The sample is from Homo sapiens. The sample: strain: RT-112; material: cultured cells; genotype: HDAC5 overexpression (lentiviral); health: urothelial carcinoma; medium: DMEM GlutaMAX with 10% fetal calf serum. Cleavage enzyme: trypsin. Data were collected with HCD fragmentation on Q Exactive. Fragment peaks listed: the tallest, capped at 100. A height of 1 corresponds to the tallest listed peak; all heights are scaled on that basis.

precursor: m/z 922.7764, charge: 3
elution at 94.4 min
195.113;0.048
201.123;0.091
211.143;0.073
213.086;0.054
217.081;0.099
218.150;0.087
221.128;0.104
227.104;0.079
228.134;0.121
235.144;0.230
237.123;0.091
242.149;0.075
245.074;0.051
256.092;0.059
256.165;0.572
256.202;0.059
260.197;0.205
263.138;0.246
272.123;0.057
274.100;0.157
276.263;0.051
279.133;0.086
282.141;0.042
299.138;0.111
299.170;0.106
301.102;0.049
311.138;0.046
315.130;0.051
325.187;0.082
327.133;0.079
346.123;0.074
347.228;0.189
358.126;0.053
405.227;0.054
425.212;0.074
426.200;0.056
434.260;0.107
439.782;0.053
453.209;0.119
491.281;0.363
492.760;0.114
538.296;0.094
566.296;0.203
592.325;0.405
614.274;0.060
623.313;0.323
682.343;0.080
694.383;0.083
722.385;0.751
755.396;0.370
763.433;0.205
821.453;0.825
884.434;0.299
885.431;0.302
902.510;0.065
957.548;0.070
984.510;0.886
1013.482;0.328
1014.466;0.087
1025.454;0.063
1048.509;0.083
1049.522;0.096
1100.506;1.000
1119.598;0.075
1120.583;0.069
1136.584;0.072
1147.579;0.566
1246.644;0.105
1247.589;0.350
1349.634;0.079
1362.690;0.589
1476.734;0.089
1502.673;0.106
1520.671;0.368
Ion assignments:
ion	m/z
y2 +LK	260.20
y3 +S	347.23
y4 +S	434.26
y5 +G	491.28
y6 +T	592.33
y7 +Y	755.40
y8 +E	884.43
y9 +E	1013.48
y10 +S	1100.51
y11 +F	1247.59
y14 +GDT	1520.67
b2 +VT	201.12
b4 +DH	453.21
b5 +L	566.30
b6 +G	623.31
b7 +V	722.39
b8 +V	821.45
b9 +Y	984.51
b9²⁺	492.76
b10 +Y	1147.58
b11 +V	1246.64
y14-H2O	1502.67
y18-NH3²⁺	1014.47
a4	425.21
a5	538.30
a7	694.38
int TD	217.08
int VY-CO	235.14
int GDT-H2O	256.09
int GVV	256.17
int VY	263.14
int VGD	272.12
int GDT	274.10
int YY-CO	299.14
int YY	327.13
int SEE	346.12
int VYY	426.20
y8 13C	885.43
Ranked matches:
1. VTDHLGVVYYVGDTFSEEYTGSSLK, 0.99
PTMs: none; Molecular formula: C125H184N28O43; Bond coverage: 19 of 24; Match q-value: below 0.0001; Taxon: Homo sapiens; Measured neutral mass: 2765.307 Da